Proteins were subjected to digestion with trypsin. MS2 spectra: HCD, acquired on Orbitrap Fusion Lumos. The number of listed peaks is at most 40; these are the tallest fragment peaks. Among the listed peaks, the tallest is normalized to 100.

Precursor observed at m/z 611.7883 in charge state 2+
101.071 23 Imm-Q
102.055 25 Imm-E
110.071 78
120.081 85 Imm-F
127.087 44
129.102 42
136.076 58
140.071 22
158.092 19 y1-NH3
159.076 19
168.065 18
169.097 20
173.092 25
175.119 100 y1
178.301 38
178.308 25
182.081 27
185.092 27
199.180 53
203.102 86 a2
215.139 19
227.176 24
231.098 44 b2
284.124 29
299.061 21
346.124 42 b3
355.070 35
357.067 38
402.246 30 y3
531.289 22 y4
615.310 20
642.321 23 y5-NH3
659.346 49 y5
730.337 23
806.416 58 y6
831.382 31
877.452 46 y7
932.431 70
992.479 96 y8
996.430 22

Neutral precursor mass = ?
With 1.00728 as the proton mass, (m/z − 1.00728) × 2 = 1221.562 Da.

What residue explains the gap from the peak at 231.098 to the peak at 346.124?
They sit 115.026 apart, and that matches aspartate (D) (residue mass 115.027).

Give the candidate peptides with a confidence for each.
1. TEDAFQELNR	high

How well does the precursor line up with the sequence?
From the calculated m/z, 611.7886, an error of -0.4 ppm follows.